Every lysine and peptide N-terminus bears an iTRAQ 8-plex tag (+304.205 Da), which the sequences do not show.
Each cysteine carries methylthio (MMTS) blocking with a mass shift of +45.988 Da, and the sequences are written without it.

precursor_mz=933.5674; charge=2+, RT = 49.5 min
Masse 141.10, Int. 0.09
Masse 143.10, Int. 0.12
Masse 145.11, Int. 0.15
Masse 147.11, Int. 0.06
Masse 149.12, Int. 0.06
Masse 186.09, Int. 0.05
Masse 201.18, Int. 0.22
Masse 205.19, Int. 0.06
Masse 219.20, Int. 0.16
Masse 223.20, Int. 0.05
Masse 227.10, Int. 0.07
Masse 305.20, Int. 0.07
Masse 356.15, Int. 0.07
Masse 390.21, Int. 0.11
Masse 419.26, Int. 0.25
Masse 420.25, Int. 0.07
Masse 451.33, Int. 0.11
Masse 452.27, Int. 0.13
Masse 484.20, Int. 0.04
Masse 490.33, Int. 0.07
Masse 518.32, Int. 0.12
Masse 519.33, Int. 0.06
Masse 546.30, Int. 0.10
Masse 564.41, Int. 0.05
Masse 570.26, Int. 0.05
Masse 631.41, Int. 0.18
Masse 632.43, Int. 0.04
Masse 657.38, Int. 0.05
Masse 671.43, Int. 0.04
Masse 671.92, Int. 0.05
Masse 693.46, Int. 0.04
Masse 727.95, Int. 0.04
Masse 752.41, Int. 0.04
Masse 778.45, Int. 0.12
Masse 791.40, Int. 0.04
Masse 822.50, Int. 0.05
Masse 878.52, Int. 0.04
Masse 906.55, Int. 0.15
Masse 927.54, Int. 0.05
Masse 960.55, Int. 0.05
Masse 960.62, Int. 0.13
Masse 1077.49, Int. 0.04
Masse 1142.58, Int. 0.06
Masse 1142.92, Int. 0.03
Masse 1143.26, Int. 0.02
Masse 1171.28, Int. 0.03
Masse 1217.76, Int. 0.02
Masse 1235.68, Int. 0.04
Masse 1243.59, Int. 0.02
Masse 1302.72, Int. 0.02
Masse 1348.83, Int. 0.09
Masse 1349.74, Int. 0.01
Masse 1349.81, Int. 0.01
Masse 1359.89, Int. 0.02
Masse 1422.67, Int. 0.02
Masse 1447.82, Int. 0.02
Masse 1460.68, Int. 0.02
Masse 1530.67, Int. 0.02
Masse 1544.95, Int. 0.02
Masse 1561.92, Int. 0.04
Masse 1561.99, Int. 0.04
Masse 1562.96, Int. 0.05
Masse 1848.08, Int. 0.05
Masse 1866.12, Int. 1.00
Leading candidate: NVIFQPVAELK (secure)
Mods: only the fixed ones | Chemical formula: C73[13C]14H144N20[15N]2O22 | Calculated mass: 1865.1236 Da | Precursor mass error: -1.8 ppm | Cleavages seen: 7 of 10 | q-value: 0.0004 | Neutral mass: 1865.120 Da
Peak assignments:
- b1, 419.26
- b3, 631.41
- b5, 906.55
- y6, 960.62
- b2, 518.32
- y1, 451.33
- y9, 1348.83
- a2, 490.33
- y2, 564.41
- y3, 693.46
- y8-H2O, 1217.76
- b9, 1302.72

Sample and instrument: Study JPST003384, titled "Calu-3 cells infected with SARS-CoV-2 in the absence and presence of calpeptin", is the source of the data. Source organism: Homo sapiens. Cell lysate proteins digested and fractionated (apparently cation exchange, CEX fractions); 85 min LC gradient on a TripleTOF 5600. Conditions of this sample: strain: Calu-3; material: cells. Enzyme used for proteolysis: trypsin. Which instrument? TripleTOF 5600.